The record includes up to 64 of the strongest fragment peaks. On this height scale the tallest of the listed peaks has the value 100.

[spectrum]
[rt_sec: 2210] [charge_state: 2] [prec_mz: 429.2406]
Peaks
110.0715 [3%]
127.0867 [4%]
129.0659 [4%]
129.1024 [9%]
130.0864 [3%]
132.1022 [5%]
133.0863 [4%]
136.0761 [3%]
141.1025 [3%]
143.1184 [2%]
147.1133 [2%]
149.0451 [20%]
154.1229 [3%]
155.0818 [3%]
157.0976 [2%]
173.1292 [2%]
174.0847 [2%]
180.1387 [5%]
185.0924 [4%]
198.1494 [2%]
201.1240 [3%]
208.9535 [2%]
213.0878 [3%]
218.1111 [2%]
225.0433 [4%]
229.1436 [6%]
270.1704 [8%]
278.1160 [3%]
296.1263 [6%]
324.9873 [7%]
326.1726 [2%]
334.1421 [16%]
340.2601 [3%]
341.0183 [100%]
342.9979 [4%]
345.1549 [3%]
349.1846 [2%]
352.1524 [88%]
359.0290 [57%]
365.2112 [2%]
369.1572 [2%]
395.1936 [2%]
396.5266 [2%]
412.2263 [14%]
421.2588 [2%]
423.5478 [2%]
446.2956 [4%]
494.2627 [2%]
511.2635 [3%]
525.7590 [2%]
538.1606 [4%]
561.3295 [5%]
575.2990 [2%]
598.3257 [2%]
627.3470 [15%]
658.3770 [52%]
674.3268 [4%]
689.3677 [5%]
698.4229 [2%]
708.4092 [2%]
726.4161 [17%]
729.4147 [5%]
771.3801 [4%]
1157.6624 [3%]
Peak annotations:
129.07  b2+
129.10  y1-H2O+
130.09  y1-NH3+
147.11  y1+
365.21  y7++
446.30  y4+
561.33  y5+
658.38  y6+
729.41  y7+
Candidate sequences:
* GAAPDISVK, 90%
Mods: none
Chemical formula: C37H64N10O13
Intensity explained: 15%
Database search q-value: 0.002
Species: Homo sapiens

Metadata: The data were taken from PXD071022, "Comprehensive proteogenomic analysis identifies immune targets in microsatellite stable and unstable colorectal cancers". The specimen is from Homo sapiens. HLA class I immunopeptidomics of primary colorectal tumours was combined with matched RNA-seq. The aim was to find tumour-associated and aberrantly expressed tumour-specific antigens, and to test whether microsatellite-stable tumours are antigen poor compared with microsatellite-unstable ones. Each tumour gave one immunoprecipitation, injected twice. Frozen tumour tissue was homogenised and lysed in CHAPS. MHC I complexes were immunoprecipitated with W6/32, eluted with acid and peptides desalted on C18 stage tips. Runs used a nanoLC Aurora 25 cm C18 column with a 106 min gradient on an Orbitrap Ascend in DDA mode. Experimental condition: material: primary tumor tissue (colon); clinical group: gastrointestinal stromal tumor; extract: HLA class I peptides (W6/32 immunoprecipitation). The spectra come from peptides that were not subjected to protease digestion. Spectra were acquired on Orbitrap Ascend.